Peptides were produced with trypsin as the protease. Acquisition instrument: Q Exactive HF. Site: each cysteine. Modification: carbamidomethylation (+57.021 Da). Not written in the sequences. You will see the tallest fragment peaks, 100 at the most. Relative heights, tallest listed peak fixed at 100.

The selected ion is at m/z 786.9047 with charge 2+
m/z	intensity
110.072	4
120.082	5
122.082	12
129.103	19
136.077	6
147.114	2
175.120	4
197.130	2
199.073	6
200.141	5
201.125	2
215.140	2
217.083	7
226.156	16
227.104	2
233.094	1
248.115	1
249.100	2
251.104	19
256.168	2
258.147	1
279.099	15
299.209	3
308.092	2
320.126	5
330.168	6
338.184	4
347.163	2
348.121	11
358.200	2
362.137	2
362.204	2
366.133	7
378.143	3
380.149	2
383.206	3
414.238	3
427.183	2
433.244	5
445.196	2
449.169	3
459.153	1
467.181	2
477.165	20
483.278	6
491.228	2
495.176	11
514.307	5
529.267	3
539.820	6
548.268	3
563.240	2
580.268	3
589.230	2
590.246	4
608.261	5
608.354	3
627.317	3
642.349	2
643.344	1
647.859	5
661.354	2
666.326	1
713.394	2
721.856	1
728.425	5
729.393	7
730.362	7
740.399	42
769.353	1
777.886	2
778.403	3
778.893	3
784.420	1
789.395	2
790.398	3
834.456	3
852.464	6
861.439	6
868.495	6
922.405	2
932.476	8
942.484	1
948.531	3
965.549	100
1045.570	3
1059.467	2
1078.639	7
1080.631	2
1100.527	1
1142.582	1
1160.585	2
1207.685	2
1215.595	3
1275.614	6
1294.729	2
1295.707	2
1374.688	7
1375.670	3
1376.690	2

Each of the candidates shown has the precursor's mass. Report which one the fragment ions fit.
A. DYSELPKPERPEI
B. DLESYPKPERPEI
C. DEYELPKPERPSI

The peptide is DYSELPKPERPEI (A).

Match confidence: near certain, 99%
Ions assigned: immonium Y = 136.077; int(SE-H2O) = 199.073; int(SE) = 217.083; int(PK) = 226.156; int(PE) = 227.104; a2 = 251.104; b2 = 279.099; int(SEL) = 330.168; b3-H2O = 348.121; y3 = 358.200; int(YSE-H2O) = 362.137; b3 = 366.133; int(YSE) = 380.149; int(PER) = 383.206; a4 = 467.181; b4-H2O = 477.165; y8 2+ = 483.278; b4 = 495.176; y4 = 514.307; y9 2+ = 539.820; a5 = 580.268; b5-H2O = 590.246; b5 = 608.261; int(PKPER) = 608.354; y5 = 643.344; y11 2+ = 647.859; y12 2+ = 729.393; y6 = 740.399; y7 = 868.495; y8 = 965.549; y9 = 1078.639; y10 = 1207.685